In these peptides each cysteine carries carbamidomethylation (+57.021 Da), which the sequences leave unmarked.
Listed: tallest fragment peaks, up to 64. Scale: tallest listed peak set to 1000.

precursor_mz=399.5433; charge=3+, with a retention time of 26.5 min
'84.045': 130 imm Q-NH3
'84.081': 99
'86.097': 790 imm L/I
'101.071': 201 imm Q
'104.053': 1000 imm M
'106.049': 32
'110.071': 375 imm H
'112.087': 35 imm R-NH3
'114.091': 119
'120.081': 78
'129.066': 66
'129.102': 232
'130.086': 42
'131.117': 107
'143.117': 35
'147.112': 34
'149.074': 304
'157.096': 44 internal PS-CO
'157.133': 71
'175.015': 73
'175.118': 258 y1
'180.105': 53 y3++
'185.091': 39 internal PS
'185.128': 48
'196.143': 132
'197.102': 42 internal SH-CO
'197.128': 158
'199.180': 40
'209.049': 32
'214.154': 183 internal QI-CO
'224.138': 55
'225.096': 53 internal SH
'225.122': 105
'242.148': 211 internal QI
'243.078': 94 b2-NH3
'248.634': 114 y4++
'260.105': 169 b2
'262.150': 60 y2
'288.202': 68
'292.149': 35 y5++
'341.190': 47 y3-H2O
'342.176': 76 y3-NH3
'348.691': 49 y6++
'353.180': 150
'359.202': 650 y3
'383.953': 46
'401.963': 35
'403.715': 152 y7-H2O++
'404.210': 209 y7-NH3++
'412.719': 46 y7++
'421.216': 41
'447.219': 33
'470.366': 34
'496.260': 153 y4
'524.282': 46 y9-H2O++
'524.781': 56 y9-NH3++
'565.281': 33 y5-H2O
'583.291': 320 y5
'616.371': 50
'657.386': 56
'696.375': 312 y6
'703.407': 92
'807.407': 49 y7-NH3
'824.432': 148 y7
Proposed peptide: MQIQLSHPSR, 99%
Mods: none; Formula: C50H85N17O15S; Share of listed intensity explained: 72%; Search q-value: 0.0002; Protein's organism: Nitrospira moscoviensis; Measured neutral mass: 1195.608 Da; Residues the ladder does not order: M1-Q2

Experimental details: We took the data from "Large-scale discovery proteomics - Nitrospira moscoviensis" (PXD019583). Material from Nitrospira moscoviensis was analysed. Conditions of this sample: run type: fraction series; strain: M-1; genome: NZ_CP011801.1; material: cells; medium: NOB mineral salts medium with nitrite; setting: membrane bioreactor, steady state; extract: soluble protein fraction, high pH reversed-phase fractionated; fraction: high pH fraction 5. Protein cleavage by trypsin. The mass spectrometer used for acquisition was Q Exactive.